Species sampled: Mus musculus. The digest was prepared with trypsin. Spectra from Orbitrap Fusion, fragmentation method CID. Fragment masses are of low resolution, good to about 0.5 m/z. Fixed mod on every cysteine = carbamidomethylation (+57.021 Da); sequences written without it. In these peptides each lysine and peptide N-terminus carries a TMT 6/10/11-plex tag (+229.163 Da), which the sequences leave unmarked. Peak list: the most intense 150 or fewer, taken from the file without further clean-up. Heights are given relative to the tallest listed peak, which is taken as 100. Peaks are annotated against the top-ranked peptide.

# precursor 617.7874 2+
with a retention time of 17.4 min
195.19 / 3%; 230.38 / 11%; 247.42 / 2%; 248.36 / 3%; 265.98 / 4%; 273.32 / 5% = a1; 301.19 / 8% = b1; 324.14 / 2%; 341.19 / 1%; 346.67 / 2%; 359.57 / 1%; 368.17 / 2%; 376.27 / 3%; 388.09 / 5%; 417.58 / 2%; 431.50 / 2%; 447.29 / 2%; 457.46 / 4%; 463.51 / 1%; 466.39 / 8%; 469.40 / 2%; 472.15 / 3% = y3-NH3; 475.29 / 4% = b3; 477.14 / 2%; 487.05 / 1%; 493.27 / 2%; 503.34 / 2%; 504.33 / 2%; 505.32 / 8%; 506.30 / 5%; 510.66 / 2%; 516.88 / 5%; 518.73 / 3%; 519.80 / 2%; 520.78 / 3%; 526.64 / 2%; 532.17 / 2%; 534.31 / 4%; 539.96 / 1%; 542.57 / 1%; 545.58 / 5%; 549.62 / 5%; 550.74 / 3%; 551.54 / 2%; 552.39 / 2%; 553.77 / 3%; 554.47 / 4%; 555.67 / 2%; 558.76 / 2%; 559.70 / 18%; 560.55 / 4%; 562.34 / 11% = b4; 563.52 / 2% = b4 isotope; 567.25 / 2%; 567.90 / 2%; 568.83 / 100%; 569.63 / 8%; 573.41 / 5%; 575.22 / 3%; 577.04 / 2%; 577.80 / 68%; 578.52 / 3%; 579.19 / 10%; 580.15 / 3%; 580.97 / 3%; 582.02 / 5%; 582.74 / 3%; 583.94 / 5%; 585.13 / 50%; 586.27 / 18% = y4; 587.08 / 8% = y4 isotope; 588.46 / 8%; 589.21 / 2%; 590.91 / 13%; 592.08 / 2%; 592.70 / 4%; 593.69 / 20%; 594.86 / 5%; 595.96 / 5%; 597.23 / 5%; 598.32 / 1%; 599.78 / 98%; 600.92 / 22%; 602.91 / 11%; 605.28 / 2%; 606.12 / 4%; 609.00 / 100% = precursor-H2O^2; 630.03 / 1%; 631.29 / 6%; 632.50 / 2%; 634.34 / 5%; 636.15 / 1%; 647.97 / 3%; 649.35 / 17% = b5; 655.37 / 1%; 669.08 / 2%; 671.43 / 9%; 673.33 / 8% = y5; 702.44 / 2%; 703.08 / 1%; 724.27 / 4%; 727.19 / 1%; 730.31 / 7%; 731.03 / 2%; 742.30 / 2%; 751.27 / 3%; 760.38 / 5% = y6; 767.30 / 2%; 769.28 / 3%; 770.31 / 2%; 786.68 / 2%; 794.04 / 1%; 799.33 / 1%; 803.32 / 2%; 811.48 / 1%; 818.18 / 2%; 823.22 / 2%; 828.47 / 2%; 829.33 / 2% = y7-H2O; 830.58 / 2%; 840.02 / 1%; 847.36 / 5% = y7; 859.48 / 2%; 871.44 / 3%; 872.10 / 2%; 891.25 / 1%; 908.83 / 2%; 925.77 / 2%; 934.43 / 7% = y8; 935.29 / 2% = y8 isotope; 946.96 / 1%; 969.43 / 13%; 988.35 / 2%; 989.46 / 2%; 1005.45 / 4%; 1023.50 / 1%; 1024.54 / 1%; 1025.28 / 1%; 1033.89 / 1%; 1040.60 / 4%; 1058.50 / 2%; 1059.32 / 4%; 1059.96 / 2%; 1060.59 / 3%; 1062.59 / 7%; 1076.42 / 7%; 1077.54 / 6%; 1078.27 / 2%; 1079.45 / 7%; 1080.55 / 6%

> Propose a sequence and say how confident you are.
ASSSSPY[+79.9663]AR [0.99]

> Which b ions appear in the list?
b1, b3, b4 and b5.

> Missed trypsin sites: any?
Missed sites: 0.

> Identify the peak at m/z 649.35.
The identity of the m/z 649.35 peak is b5: the first 5 residues (ASSSS), charge 1+.